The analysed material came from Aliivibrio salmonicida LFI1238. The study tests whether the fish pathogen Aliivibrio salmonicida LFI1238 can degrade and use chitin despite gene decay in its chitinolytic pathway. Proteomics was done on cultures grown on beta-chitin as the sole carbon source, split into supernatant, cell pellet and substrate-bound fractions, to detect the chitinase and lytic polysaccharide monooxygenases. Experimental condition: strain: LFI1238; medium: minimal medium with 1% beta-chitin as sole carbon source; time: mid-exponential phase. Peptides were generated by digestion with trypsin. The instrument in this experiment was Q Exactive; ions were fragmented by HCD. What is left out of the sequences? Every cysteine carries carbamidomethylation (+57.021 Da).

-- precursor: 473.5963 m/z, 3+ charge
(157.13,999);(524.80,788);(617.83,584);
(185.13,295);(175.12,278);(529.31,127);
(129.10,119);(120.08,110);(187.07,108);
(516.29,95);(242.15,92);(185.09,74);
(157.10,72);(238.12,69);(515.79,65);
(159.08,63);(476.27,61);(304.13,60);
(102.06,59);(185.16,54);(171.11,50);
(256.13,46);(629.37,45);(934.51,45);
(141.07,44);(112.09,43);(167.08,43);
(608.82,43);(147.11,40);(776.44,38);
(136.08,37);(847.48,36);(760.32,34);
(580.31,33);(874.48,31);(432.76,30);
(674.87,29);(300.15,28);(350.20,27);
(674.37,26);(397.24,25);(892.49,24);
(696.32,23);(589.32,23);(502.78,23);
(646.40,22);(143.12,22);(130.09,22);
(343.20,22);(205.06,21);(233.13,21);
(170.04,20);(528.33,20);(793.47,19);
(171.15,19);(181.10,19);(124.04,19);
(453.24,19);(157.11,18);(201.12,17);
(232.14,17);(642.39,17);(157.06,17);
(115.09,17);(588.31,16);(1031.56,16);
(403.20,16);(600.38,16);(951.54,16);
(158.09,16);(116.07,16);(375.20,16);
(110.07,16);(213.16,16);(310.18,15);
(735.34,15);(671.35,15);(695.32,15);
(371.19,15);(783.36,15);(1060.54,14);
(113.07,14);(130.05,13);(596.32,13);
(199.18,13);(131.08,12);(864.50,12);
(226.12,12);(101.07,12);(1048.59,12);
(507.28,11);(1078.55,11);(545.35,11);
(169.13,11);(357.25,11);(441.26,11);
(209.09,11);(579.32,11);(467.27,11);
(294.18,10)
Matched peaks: 175.12 (y1 +R), 545.35 (y4 +TLR), 646.40 (y5 +T), 793.47 (y6 +F), 397.24 (y6²⁺), 864.50 (y7 +A), 432.76 (y7²⁺), 951.54 (y8 +S), 476.27 (y8²⁺), 1048.59 (y9 +P), 524.80 (y9²⁺), 589.32 (y10²⁺ +E), 617.83 (y11²⁺ +G), 674.37 (y12²⁺ +L), 185.13 (b2 +AL), 242.15 (b3 +G), 371.19 (b4 +E), 157.11 (y1-H2O), 158.09 (y1-NH3), 528.33 (y4-NH3), 629.37 (y5-NH3), 776.44 (y6-NH3), 847.48 (y7-NH3), 934.51 (y8-NH3), 467.27 (y8-H2O²⁺), 1031.56 (y9-NH3), 515.79 (y9-H2O²⁺), 516.29 (y9-NH3²⁺), 580.31 (y10-H2O²⁺), 608.82 (y11-H2O²⁺), 157.13 (a2), 343.20 (a4), 131.08 (int. SA-CO), 141.07 (int. SA-H2O), 143.12 (int. LG-CO), 157.10 (int. PS-CO), 159.08 (int. SA), 167.08 (int. PS-H2O), 171.11 (int. LG), 185.09 (int. PS), 187.07 (int. GE), 238.12 (int. PSA-H2O), 256.13 (int. PSA), 300.15 (int. LGE), 403.20 (int. PSAF), 102.06 (immonium E), 112.09 (immonium R-NH3), 120.08 (immonium F), 674.87 (y12²⁺ iso1)
Match: ALGEPSAFTTLRR - almost certain, 99%
Chemical formula: C62H103N19O19
Monoisotopic mass: 1417.7678 Da
Precursor mass error: -0.5 ppm
Explained intensity: 80%
Protein match: ATP phosphoribosyltransferase (hisG, B6EJ87)
Taxon: Aliivibrio salmonicida
Order taken from the database: T10-R12